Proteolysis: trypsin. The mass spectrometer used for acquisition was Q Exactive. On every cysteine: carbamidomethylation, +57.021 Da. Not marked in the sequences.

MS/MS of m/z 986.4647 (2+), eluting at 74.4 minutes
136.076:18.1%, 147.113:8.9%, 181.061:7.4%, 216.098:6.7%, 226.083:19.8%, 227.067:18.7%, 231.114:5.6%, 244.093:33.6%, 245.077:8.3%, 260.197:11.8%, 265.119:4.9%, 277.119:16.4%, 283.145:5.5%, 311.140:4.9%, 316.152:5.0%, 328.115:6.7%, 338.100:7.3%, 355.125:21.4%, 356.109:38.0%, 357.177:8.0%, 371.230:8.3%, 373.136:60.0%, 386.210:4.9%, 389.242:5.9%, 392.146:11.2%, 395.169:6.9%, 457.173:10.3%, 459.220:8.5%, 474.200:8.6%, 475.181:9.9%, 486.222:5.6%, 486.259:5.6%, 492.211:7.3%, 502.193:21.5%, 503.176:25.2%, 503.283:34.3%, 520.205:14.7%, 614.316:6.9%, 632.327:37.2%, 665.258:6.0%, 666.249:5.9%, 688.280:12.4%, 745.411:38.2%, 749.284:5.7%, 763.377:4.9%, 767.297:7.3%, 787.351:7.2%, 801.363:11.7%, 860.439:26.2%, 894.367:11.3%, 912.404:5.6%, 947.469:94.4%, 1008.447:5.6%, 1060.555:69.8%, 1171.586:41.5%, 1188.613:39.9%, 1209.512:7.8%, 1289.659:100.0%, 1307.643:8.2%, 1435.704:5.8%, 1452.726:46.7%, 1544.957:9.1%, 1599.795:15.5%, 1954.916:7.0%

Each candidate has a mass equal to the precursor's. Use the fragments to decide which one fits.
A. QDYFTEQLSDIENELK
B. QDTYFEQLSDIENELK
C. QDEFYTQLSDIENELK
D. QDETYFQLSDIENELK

Final answer: C, QDEFYTQLSDIENELK.

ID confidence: 99%
What each peak is:
147.11  y1+
260.20  y2+
389.24  y3+
503.28  y4+
632.33  y5+
745.41  y6+
860.44  y7+
947.47  y8+
1060.56  y9+
1188.61  y10+
1289.66  y11+
1452.73  y12+
1599.80  y13+
244.09  b2+
373.14  b3+
520.21  b4+
371.23  y3-H2O+
486.26  y4-NH3+
614.32  y5-H2O+
1171.59  y10-NH3+
1435.70  y12-NH3+
226.08  b2-H2O+
227.07  b2-NH3+
355.13  b3-H2O+
356.11  b3-NH3+
502.19  b4-H2O+
503.18  b4-NH3+
665.26  b5-H2O+
767.30  b6-NH3+
894.37  b7-H2O+
1209.51  b10-H2O+
216.10  a2+
492.21  a4+
245.08  internal-DE
265.12  internal-YT
277.12  internal-EF
283.15  internal-FY-CO
311.14  internal-FY
316.15  internal-LSD
357.18  internal-IEN
392.15  internal-DEF
486.22  internal-IENE
136.08  imm Y